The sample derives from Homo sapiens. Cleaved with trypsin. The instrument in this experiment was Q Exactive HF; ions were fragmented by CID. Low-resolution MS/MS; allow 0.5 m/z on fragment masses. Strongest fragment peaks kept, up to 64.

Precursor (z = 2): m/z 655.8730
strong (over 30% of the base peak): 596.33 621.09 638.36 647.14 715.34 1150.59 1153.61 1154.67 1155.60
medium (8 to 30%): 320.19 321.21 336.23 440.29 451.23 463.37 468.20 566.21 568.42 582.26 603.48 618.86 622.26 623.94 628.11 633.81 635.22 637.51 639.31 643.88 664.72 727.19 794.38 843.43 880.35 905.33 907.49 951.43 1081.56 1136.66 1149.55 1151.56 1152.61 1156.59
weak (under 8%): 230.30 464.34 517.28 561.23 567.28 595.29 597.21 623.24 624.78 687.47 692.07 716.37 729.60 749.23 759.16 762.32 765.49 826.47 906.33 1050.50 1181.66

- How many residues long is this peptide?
  The peptide has 8 residues.

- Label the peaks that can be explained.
  440.29: a_1, 468.20: b_1, 517.28: y_4, 568.42: a_2, 596.33: b_2, 597.21: b_2 13C, 647.14: precursor-H2O^2, 715.34: y_6, 716.37: y_6 13C, 794.38: b_4, 826.47: y_7-NH3, 843.43: y_7, 907.49: b_5, 1136.66: b_7

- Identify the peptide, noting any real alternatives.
  (tmtpro)-YQPTIQTR [probable]

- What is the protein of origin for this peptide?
  PAN2-PAN3 deadenylation complex catalytic subunit PAN2 (PAN2, Q504Q3), residues 725 to 732.

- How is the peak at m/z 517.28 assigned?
  Identity of m/z 517.28: y_4 - the last 4 residues (IQTR), charge 1+.